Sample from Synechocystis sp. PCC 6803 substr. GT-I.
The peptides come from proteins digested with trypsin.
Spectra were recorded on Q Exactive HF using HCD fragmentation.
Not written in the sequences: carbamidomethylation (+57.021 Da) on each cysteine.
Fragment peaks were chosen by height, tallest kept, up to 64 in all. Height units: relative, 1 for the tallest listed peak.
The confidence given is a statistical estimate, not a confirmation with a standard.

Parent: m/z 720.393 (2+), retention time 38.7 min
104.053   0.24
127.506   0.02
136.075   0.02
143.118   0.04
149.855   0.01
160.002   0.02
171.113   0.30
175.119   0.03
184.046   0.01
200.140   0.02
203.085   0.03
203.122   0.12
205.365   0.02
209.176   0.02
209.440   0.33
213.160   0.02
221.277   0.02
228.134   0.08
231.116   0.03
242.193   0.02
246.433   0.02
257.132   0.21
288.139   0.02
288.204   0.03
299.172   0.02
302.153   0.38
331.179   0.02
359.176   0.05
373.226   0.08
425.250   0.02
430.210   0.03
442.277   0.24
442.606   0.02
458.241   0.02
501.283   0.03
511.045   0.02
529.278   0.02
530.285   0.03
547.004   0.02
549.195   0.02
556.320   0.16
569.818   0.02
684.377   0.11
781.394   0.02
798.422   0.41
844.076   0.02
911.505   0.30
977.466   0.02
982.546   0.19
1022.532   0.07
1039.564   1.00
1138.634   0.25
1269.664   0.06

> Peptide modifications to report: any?
Negative.

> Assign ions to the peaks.
y1 (175.12), y2 (288.20), y4 (442.28), y5 (556.32), y6 (684.38), y7 (798.42), y8 (911.51), y9 (982.55), y10 (1039.56), y11 (1138.63), y11 2+ (569.82), y12 (1269.66), b2 (171.11), b3 (302.15), b5 (458.24), b6 (529.28), y4-NH3 (425.25), y7-NH3 (781.39), y10-NH3 (1022.53), a2 (143.12), a6 (501.28), LN-CO internal (200.14), AM internal (203.09), MV-CO internal (203.12), LN internal (228.13), MV internal (231.12), MVG internal (288.14), ALN internal (299.17), AMVG internal (359.18), Imm-M (104.05)

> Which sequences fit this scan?
* VAMVGALNQNPGLR (near certain)

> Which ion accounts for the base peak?
m/z 1039.564 is due to y10, that is, the last 10 residues (GALNQNPGLR), charge 1+.

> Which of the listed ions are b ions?
b2, b3, b5 and b6.

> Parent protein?
Glutathione S-transferase (gst1, P74665), residues 107 to 120.

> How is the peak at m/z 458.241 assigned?
m/z 458.241 is b5: the first 5 residues (VAMVG), charge 1+.